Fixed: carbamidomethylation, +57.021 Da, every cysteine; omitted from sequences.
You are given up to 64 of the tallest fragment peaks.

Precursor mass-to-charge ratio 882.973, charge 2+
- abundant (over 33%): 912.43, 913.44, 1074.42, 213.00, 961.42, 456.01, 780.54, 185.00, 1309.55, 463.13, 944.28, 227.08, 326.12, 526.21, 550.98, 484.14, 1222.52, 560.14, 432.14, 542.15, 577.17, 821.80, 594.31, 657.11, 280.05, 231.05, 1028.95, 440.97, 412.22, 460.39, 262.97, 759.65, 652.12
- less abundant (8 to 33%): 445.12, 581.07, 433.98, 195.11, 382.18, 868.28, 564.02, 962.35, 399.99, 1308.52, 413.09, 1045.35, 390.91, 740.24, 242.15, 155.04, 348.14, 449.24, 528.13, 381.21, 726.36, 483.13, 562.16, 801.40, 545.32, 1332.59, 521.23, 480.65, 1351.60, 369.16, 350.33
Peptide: ETILSFIQEQLTSGAK
Confidence: 90%
Other candidates: nothing close
Elemental formula: C78H129N19O27; Calculated monoisotopic mass: 1763.9305 Da; Share of listed intensity explained: 17%; Bond coverage: 5 of 15; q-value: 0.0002; Protein: ATPase domain-containing protein (Tery_1786, Q114M9); Location: 28-43
Fragment annotation: [(213.00, "b2-H2O"), (231.05, "b2"), (326.12, "b3-H2O"), (463.13, "y5"), (526.21, "b5-H2O"), (961.42, "y9"), (962.35, "y9+i"), (1074.42, "y10"), (1308.52, "y12")]

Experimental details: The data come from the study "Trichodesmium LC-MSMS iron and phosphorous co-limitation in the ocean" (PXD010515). The sample was sourced from Trichodesmium erythraeum IMS101. Sample conditions: strain: IMS101. Digestion protease: trypsin. Acquisition instrument: Orbitrap Fusion. Fragment m/z values are accurate only to about 0.5.